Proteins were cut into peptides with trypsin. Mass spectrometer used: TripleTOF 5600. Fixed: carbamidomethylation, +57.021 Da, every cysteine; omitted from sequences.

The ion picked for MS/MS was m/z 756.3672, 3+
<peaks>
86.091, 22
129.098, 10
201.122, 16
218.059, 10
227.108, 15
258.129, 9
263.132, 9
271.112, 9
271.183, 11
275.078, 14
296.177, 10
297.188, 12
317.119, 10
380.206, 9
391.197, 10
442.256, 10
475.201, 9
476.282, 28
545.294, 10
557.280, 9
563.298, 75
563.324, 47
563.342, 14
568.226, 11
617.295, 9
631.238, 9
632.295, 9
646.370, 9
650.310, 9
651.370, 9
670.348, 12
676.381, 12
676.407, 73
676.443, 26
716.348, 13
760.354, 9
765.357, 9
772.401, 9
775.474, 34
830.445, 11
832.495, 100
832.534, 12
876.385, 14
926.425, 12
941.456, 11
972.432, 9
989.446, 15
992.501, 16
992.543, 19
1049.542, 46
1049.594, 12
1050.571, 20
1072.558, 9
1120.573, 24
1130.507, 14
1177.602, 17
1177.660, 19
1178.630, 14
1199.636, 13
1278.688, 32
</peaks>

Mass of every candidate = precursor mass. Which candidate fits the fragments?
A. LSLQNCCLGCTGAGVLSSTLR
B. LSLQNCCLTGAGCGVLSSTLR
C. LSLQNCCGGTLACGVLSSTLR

Option B: LSLQNCCLTGAGCGVLSSTLR.

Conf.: 99%
Identified fragments:
b2	201.122
internal-GC	218.059
y4	476.282
y5-H2O	545.294
y5	563.324
y6	676.407
b6	716.348
y7	775.474
y8	832.495
b7	876.385
b8-NH3	972.432
b8	989.446
y9	992.501
y10	1049.542
y11	1120.573
b10-NH3	1130.507
y12	1177.602